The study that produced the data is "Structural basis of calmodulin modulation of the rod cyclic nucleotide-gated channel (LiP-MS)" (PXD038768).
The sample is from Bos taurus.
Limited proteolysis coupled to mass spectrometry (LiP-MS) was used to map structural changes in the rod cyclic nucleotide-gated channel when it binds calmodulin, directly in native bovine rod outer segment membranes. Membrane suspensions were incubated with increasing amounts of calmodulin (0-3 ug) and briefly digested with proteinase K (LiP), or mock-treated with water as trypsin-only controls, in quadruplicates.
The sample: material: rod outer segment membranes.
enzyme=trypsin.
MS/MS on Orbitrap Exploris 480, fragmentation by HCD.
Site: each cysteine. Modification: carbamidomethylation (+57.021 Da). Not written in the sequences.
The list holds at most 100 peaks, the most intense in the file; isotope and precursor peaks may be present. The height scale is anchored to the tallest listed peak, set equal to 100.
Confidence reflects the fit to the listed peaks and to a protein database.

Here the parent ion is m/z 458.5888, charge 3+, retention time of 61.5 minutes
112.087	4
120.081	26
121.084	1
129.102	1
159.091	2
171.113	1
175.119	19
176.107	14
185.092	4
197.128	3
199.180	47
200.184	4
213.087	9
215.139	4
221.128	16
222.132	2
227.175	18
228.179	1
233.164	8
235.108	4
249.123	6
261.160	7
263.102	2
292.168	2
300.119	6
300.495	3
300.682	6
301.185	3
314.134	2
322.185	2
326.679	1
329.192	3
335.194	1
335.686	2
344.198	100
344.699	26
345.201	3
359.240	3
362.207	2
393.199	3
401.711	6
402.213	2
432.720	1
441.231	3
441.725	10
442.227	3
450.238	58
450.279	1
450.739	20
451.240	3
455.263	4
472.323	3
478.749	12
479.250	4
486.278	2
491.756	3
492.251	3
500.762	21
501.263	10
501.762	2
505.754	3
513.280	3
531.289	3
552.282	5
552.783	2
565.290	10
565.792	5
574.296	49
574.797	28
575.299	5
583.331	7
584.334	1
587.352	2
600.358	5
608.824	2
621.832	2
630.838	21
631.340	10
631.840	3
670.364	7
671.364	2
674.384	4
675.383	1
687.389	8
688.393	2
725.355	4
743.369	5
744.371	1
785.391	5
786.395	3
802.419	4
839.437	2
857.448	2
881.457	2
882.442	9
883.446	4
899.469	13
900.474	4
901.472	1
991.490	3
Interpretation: ILFTPDSPATRR
How sure: 99%
Mods: none
Chemical formula: C61H100N18O18
Theoretical neutral mass: 1372.7463 Da
Precursor error: -1.3 ppm
Intensity explained: 86%
Bonds covered: 8 of 11
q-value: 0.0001
Protein match: Retinal-specific phospholipid-transporting ATPase ABCA4 (ABCA4, F1MWM0)
Protein positions: 398-409
Observed mass: 1372.745 Da
Order taken from the database: P8-R11
Ions assigned: Imm-R-NH3 112.09 | Imm-F 120.08 | Imm-F isotope 121.08 | y1 175.12 | internal-SP 185.09 | a2 199.18 | a2 isotope 200.18 | internal-PD 213.09 | internal-FT-CO 221.13 | internal-FT-CO isotope 222.13 | b2 227.18 | b2 isotope 228.18 | internal-LF-CO 233.16 | internal-FT 249.12 | internal-LF 261.16 | y5-NH3++ 292.17 | internal-PDS 300.12 | y5++ 300.68 | y5++ isotope 301.19 | internal-TPD 314.13 | internal-ATR 329.19 | y6-H2O++ 335.19 | y6-NH3++ 335.69 | y6++ 344.20 | y6++ isotope 344.70 | y6++ 2nd isotope 345.20 | internal-LFT 362.21 | y7-NH3++ 393.20 | y7++ 401.71 | y7++ isotope 402.21 | y8-H2O++ 441.23 | y8-NH3++ 441.73 | y8-NH3++ isotope 442.23 | y8++ 450.24 | y8++ isotope 450.74 | y8++ 2nd isotope 451.24 | y4-NH3 486.28 | y9-H2O++ 491.76 | y9-NH3++ 492.25 | y9++ 500.76 | y9++ isotope 501.26 | y9++ 2nd isotope 501.76 | y10-H2O++ 565.29 | y10-H2O++ isotope 565.79 | y10++ 574.30 | y10++ isotope 574.80 | y10++ 2nd isotope 575.30 | y5-NH3 583.33 | y5-NH3 isotope 584.33 | y5 600.36 | y11-H2O++ 621.83 | y11++ 630.84 | y11++ isotope 631.34 | y11++ 2nd isotope 631.84 | y6-NH3 670.36 | y6-NH3 isotope 671.36 | y6 687.39 | y6 isotope 688.39 | y7-NH3 785.39 | y7-NH3 isotope 786.40 | y7 802.42 | y8-H2O 881.46 | y8-NH3 882.44 | y8-NH3 isotope 883.45 | y8 899.47 | y8 isotope 900.47 | y8 2nd isotope 901.47